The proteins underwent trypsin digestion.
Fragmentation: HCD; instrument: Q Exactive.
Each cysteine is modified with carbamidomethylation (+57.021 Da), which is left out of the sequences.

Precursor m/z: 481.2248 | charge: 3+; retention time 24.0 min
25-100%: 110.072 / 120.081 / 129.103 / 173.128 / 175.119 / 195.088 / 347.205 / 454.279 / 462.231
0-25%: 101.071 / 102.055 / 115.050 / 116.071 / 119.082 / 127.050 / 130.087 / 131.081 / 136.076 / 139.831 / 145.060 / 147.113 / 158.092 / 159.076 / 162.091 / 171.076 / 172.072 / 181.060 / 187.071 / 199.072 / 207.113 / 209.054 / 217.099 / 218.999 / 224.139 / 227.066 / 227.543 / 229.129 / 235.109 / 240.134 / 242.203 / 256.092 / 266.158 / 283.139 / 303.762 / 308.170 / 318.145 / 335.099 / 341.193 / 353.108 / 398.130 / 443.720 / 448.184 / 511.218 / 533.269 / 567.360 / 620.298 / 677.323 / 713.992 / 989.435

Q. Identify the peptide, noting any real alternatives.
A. {"FSTVGGESGSADTAR": "very high"}

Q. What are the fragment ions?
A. {"102.055": "Imm-E", "120.081": "Imm-F", "158.092": "y1-NH3", "175.119": "y1", "207.113": "a2", "217.099": "b2-H2O", "229.129": "y2-NH3", "235.109": "b2", "318.145": "b3-H2O", "347.205": "y3", "462.231": "y4", "533.269": "y5", "620.298": "y6", "677.323": "y7", "989.435": "y11-H2O"}